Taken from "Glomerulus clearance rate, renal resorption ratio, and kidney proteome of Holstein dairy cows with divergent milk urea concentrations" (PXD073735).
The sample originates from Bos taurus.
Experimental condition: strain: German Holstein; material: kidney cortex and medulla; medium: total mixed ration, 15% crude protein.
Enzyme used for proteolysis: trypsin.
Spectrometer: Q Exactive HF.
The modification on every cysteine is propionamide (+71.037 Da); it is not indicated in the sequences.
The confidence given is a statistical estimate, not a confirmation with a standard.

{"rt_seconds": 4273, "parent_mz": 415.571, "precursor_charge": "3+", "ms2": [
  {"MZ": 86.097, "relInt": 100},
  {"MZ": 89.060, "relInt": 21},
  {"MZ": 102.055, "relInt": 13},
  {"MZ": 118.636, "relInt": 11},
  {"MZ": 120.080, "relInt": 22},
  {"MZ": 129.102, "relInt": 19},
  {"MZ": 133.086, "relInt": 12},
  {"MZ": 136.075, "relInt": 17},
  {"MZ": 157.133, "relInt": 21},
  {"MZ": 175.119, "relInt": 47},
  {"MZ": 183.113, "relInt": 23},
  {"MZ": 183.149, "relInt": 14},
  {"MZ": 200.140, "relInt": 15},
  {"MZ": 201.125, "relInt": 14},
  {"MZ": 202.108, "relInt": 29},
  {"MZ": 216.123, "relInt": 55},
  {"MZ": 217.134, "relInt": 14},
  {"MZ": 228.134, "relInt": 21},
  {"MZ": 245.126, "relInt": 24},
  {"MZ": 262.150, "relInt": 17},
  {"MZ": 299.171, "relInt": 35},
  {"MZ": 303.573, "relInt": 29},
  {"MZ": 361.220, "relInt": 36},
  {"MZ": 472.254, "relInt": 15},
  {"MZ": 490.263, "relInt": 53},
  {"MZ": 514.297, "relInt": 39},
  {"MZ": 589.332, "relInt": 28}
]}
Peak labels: 175.119 -> y1 +R; 262.150 -> y2 +S; 361.220 -> y3 +V; 490.263 -> y4 +E; 589.332 -> y5 +V; 228.134 -> b2 +NL; 299.171 -> b3 +A; 245.126 -> y2-NH3; 472.254 -> y4-H2O; 200.140 -> a2; 86.097 -> L/I immonium; 102.055 -> E immonium; 120.080 -> F immonium
Call: NLALPFVEVSR, firm, 99%
Elemental formula: C57H93N15O16 | Monoisotopic mass: 1243.6925 Da | Explained intensity: 57% | Protein's organism: Bos taurus | Order not shown by the fragments: N1-L2, L4-F6